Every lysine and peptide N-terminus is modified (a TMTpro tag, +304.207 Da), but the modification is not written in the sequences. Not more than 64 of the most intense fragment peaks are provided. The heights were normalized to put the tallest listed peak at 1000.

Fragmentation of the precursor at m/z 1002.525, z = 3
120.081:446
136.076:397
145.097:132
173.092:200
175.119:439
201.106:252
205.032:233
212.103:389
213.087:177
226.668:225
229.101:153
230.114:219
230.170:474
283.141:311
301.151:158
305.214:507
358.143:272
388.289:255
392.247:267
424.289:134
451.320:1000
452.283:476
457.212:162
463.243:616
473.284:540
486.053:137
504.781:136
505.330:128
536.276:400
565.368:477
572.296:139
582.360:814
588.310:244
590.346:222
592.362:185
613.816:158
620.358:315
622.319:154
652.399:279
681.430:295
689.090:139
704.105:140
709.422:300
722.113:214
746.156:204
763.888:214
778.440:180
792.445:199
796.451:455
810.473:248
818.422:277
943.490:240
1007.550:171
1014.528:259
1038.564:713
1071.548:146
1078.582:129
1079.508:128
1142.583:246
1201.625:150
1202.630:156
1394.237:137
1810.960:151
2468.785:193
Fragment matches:
175.119  y1 +R
473.284  y4 +IAN
588.310  y5 +D
1079.508  y9
1810.960  y13
392.247  b1 +S
505.330  b2 +L
620.358  b3 +D
818.422  b5-CH4SO
592.362  a3
136.076  immonium Y
305.214  whole tag
Likeliest peptide: SLDM[Oxidation]DSIIAEVKAQYEDIANR
Match confidence: fairly confident
PTMs: oxidation on M4 | Monoisotopic mass: 3004.5672 Da | Backbone bonds with an ion: 8 of 20 | Taxon: Homo sapiens | Residues the ladder does not order: M4-I8, A9-K12, A13-E16, I18-N20
Probably mixed in: FISGSM[Oxidation]AGATAQTFIYPMEVMK/3 at m/z 1002.19, with y1 451.320, b2 565.368, y2 582.360, b3 652.399, y3 681.430, b4 709.422, b5 796.451, y4 810.473, b6 943.490, b7 1014.528, y6 1038.564, b8 1071.548, b9 1142.583, y7 1201.625

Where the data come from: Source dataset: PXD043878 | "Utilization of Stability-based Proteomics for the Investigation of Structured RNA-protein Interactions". The biological source of the sample is Homo sapiens. Experimental condition: strain: LNCaP; material: nuclear lysate. The enzyme used for digestion was trypsin. MS/MS on Orbitrap Exploris 480, fragmentation by HCD.